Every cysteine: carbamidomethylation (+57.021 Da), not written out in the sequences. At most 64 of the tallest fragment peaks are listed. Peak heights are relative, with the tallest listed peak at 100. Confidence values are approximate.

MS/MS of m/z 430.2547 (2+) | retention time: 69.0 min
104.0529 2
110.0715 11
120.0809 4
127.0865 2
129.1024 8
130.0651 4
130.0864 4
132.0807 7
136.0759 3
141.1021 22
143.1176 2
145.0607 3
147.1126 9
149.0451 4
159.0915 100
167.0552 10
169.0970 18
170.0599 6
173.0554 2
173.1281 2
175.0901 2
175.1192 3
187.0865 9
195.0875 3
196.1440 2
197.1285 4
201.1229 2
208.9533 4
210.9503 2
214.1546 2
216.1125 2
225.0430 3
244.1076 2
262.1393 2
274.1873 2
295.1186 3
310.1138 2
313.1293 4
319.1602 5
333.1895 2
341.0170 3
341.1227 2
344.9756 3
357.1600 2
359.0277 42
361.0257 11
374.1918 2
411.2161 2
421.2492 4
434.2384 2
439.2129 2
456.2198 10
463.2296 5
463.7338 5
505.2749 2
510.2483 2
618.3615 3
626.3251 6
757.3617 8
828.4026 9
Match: QLLATWK
Certainty: 98%
Modified residues: none | Formula: C41H66N10O10 | Explained intensity: 34% | Backbone bonds with an ion: 5 of 6 | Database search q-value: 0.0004 | Organism: Mus musculus | Order not fixed by the main ion series: Q1-L2
Peaks accounted for: 129.10 = y1-H2O; 130.09 = y1-NH3; 147.11 = y1; 159.09 = W immonium; 214.15 = a2; 333.19 = y2; 421.25 = prec-H2O++; 434.24 = y3; 505.27 = y4; 618.36 = y5

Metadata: Sample organism: Mus musculus. Recorded for this sample: strain: E14 embryonic stem cells; material: nuclear extract; genotype: endogenous N-terminal FLAG-HA-tagged Kat6b; treatment: FLAG affinity purification, bait KAT6B; extract: anti-FLAG pull-down eluate, in-gel trypsin digest. Peptides were produced with trypsin as the protease. MS/MS on Orbitrap Fusion Lumos, fragmentation by HCD.